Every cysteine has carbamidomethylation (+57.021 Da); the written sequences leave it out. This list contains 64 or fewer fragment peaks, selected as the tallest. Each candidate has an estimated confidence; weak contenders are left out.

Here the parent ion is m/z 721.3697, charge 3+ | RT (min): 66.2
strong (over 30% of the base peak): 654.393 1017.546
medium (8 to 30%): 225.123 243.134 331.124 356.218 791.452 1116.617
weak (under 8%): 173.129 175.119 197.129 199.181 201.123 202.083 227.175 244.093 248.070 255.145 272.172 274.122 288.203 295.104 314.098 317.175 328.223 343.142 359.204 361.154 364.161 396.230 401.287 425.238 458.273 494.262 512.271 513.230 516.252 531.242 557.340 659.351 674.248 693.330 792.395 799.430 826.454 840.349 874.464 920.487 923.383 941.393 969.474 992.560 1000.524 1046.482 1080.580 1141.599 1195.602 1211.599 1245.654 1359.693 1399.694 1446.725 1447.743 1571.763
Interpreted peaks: 175.119 -> y1, 272.172 -> y2, 359.204 -> y3, 458.273 -> y4, 557.340 -> y5, 654.393 -> y6, 791.452 -> y7, 396.230 -> y7^2, 920.487 -> y8, 1017.546 -> y9, 1116.617 -> y10, 1245.654 -> y11, 1359.693 -> y12, 1446.725 -> y13, 243.134 -> b2, 356.218 -> b3, 516.252 -> b4, 1046.482 -> b9, 255.145 -> y2-NH3, 1000.524 -> y9-NH3, 225.123 -> b2-H2O, 328.223 -> a3, 173.129 -> SL-CO internal, 197.129 -> VP internal, 199.181 -> LL-CO internal, 201.123 -> SL internal, 202.083 -> SN internal, 227.175 -> LL internal, 244.093 -> NE internal, 248.070 -> CS internal, 274.122 -> LC internal, 331.124 -> SNE internal, 343.142 -> LCS-H2O internal, 361.154 -> LCS internal, 364.161 -> PEH internal, 659.351 -> PEHPVV internal
Interpretation: (ac)-SLLCSLSNEVPEHPVVSPR (99%)
Mods: acetylation on the N-terminus | Chemical formula: C93H152N26O31S | Theoretical neutral mass: 2161.0838 Da | Intensity explained: 83% | Cleavages seen: 16 of 18 | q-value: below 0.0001 | Protein: Pre-mRNA-processing factor 19 (A0A5K4F9L9) | Protein's organism: Schistosoma mansoni | Measured neutral mass: 2161.087 Da
Likely co-fragmented peptide: VKDTGANLVICQWGFDDEANHLLLR (4+, m/z 721.87): 288.203 -> y2, 401.287 -> y3, 799.430 -> b8, 1080.580 -> y9, 1195.602 -> y10, 1399.694 -> y12

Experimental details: The sample was obtained from Schistosoma mansoni. The proteins had been digested by trypsin.